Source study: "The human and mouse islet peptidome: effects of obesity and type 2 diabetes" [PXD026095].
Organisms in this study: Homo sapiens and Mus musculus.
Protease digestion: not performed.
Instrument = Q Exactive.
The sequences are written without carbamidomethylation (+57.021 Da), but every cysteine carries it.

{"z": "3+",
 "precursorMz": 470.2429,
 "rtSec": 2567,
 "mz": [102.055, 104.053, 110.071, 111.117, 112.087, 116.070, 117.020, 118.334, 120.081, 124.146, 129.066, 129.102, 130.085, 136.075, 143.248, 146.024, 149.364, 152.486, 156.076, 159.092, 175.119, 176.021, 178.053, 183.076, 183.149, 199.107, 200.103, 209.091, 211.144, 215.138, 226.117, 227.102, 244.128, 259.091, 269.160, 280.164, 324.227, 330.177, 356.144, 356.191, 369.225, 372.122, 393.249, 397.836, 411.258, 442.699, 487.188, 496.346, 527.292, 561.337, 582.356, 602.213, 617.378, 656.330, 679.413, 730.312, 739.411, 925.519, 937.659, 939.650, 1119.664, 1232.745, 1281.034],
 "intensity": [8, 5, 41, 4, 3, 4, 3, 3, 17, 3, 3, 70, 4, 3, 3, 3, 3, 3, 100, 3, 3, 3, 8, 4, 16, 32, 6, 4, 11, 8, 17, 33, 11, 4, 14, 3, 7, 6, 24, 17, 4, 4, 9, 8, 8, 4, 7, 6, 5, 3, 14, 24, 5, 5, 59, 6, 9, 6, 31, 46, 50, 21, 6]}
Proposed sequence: PEEMDKPLISLH - 99%
Calculated monoisotopic mass: 1407.7068 Da; Precursor mass error: +0.0 ppm; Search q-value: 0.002; From protein: Metalloreductase STEAP3 (STEAP3, Q658P3); Residues: 2-13; Observed mass: 1407.707 Da; Order not fixed by the main ion series: none
Marked peaks:
ion	m/z
y1+	156.076
y6+	679.413
imm(H)	110.071
b2+	227.102
a2+	199.107
b3+	356.144
b5+	602.213
y3+	356.191
internal-PL-CO	183.149
y2+	269.160
y5+	582.356
internal-DK	244.128
internal-PL	211.144
internal-PLIS	411.258
imm(E)	102.055
b4+	487.188
internal-PLI	324.227
b6+	730.312
imm(M)	104.053
y9++	527.292
y11++	656.330
internal-EE	259.091
b2-H2O+	209.091